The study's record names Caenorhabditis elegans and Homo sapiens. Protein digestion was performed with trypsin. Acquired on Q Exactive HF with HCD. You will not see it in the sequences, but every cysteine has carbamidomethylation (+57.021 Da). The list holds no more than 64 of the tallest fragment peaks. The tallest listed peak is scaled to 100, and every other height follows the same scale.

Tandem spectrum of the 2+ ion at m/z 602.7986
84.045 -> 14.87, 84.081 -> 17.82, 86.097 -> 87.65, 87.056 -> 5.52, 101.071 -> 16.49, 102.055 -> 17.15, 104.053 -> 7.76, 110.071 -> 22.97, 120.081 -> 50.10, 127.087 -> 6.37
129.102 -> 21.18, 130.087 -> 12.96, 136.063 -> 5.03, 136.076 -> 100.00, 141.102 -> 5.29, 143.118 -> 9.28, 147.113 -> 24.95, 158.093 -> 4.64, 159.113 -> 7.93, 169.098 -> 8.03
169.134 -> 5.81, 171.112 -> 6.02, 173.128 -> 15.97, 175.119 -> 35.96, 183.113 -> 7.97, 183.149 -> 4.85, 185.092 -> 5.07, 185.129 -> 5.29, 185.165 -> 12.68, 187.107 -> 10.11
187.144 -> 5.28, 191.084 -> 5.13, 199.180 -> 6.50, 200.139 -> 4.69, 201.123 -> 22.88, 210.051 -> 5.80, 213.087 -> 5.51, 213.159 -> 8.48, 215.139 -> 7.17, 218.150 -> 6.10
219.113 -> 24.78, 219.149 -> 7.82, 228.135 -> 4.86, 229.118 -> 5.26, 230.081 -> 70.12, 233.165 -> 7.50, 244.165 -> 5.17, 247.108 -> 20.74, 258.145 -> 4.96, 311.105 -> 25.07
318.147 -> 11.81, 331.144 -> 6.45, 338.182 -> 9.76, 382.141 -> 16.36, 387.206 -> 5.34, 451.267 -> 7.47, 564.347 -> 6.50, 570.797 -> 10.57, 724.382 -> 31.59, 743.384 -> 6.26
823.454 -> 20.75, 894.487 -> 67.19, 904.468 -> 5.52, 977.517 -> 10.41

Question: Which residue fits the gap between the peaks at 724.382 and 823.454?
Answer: The residue mass of valine (V) is 99.068, which matches the gap of 99.072.

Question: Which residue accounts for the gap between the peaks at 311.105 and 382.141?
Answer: The distance between the peaks is 71.036, which fits the residue mass of alanine (A), 71.037.

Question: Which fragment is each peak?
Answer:
175.12  y1
338.18  y2
451.27  y3
564.35  y4
724.38  y5
823.45  y6
894.49  y7
311.11  b2
382.14  b3
158.09  y1-NH3
247.11  b2-CH4SO
318.15  b3-CH4SO
570.80  p-CH4SO++
143.12  AV-CO internal
171.11  AV internal
331.14  AVC internal
387.21  CLL internal
86.10  Imm-L/I
104.05  Imm-M
136.08  Imm-Y

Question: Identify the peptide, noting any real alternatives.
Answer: YM(+15.99)AVCLLYR 99%